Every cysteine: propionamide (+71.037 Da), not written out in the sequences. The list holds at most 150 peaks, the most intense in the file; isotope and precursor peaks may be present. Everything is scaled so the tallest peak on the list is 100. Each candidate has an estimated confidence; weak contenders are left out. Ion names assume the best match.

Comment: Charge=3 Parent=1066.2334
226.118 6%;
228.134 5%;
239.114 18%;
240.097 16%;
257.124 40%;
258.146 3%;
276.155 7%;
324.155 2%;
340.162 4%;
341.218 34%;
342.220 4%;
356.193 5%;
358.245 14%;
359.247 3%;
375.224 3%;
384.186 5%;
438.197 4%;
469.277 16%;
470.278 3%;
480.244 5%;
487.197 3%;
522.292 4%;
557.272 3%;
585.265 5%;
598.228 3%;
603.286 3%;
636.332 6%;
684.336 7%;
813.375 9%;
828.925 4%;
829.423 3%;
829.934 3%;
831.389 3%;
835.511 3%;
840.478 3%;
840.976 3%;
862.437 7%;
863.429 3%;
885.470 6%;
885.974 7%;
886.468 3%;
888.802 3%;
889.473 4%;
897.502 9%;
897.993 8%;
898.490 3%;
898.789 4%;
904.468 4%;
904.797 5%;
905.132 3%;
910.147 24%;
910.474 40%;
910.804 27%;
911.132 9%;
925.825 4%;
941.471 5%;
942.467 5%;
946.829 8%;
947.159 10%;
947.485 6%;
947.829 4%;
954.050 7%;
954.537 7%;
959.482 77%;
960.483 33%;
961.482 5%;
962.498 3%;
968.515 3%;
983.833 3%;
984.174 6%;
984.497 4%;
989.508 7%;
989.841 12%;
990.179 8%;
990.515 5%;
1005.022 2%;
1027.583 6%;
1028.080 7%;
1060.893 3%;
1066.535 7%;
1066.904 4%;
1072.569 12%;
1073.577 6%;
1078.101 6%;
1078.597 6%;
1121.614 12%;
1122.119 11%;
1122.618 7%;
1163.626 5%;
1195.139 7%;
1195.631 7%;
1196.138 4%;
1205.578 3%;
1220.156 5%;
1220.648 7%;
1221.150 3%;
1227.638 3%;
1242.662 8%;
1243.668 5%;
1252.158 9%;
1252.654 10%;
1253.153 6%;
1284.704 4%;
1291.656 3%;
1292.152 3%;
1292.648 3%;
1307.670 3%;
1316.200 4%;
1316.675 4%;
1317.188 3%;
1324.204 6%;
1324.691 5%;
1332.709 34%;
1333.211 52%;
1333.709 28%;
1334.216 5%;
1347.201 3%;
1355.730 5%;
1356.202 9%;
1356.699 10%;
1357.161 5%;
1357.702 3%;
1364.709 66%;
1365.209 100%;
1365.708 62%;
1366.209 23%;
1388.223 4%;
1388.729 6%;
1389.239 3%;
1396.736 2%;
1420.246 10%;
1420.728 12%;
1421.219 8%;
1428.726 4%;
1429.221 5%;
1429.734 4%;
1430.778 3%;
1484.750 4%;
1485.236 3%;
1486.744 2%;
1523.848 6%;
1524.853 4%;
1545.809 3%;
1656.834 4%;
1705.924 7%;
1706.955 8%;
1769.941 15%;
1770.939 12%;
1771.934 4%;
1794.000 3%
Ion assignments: y2 at 276.155, y3 at 375.224, y4 at 522.292, y5 at 636.332, y7 at 862.437, y8 at 959.482, y8++ at 480.244, y9 at 1072.569, y11 at 1242.662, y14 at 1523.848, y15++ at 840.478, y16 at 1794.000, y16++ at 897.502, y17++ at 954.050, y18++ at 1027.583, y19++ at 1078.101, y20++ at 1121.614, y21++ at 1195.139, y22++ at 1252.158, y23++ at 1316.200, y24++ at 1364.709, y25++ at 1428.726, b3 at 341.218, b4 at 469.277, y2-H2O at 258.146, y8-H2O at 941.471, y22-CH4SO++ at 1220.156, y23-NH3++ at 1307.670, y24-CH4SO++ at 1332.709, y24-NH3++ at 1356.202, y25-CH4SO++ at 1396.736, y25-NH3++ at 1420.246, b14-NH3 at 1656.834, b14-NH3++ at 828.925, int QP at 226.118, int VQ at 228.134, int QQ at 257.124, int PPE at 324.155, int PQN at 340.162, int VQQ at 356.193, int PPEN at 438.197, int PQNM[+15.9949] at 487.197, int PPENF at 585.265, int PPENFV at 684.336, b3 iso1 at 342.220, b4 iso1 at 470.278, b14-NH3++ iso1 at 829.423, y15++ iso1 at 840.976, y8-H2O iso1 at 942.467, y8 iso1 at 960.483, y8 iso2 at 961.482, y18++ iso1 at 1028.080, y9 iso1 at 1073.577, y19++ iso1 at 1078.597, y20++ iso1 at 1122.119, y20++ iso2 at 1122.618, y21++ iso1 at 1195.631, y21++ iso2 at 1196.138, y22-CH4SO++ iso1 at 1220.648, y22-CH4SO++ iso2 at 1221.150, y11 iso1 at 1243.668, y22++ iso1 at 1252.654, y22++ iso2 at 1253.153, y24-CH4SO++ iso1 at 1333.211, y24-CH4SO++ iso2 at 1333.709, y24-CH4SO++ iso3 at 1334.216, y24-NH3++ iso1 at 1356.699, y24++ iso1 at 1365.209, y24++ iso2 at 1365.708, y24++ iso3 at 1366.209, y25++ iso1 at 1429.221, y25++ iso2 at 1429.734, y14 iso1 at 1524.853
Putative IDs:
1. LVQQPQNM[+15.9949]STFINRPALGILPPENFVEK, 99%
Theoretical neutral mass: 3195.6751 Da | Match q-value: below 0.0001 | Protein match: 4-aminobutyrate aminotransferase, mitochondrial (ABAT, F1MFB7) | Residues: 115-142 | Order taken from the database: L1-Q3, P15-L17, G18-I19, P22-E23, E27-K28

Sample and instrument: Organism(s): Bos taurus. Sample details: strain: German Holstein; material: kidney cortex and medulla; medium: total mixed ration, 15% crude protein. Cleaved with trypsin. Recorded on Q Exactive HF.